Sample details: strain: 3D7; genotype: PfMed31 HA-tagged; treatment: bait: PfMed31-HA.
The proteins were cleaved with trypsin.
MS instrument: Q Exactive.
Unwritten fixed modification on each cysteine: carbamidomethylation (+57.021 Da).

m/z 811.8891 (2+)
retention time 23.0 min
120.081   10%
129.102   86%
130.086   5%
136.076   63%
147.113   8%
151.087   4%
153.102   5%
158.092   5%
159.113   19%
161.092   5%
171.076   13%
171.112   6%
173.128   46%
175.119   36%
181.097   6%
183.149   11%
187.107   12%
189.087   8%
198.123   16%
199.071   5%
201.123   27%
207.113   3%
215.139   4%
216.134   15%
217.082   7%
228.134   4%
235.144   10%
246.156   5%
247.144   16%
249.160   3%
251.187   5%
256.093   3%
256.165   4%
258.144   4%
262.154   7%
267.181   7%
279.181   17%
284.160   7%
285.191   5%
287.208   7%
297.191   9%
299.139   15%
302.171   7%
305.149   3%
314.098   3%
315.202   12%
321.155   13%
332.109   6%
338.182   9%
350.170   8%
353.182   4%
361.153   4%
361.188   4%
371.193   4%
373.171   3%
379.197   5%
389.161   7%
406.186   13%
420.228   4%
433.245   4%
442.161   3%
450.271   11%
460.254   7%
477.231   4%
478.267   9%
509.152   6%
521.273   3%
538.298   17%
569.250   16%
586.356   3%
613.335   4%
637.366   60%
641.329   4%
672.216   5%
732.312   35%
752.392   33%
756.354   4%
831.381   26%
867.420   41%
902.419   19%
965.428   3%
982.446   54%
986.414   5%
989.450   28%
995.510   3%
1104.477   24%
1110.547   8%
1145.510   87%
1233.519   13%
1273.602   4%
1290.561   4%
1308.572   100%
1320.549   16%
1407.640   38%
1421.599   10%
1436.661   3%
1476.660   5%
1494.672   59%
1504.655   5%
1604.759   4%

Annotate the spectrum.
175.12 y(1) +R, 338.18 y(2) +Y, 538.30 y(4) +SL, 637.37 y(5) +V, 752.39 y(6) +D, 867.42 y(7) +D, 982.45 y(8) +D, 1145.51 y(9) +Y, 1308.57 y(10) +Y, 1407.64 y(11) +V, 1494.67 y(12) +S, 216.13 b(2) +KS, 315.20 b(3) +V, 478.27 b(4) +Y, 641.33 b(5) +Y, 756.35 b(6) +D, 986.41 b(8) +DD, 158.09 y(1)-NH3, 321.16 y(2)-NH3, 521.27 y(4)-NH3, 965.43 y(8)-NH3, 1290.56 y(10)-H2O, 1476.66 y(12)-H2O, 198.12 b(2)-H2O, 297.19 b(3)-H2O, 460.25 b(4)-H2O, 287.21 a(3), 450.27 a(4), 613.34 a(5), 159.11 int. SV-CO, 173.13 int. SL-CO, 187.11 int. SV, 201.12 int. SL, 350.17 int. SVY, 442.16 int. YYD, 509.15 int. YDDD, 136.08 Y immonium

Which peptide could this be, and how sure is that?
KSVYYDDDVSLYR
Assignment confidence: almost certain

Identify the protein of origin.
High molecular weight rhoptry protein 2 (RhopH2, C0H571), residues 833 to 845.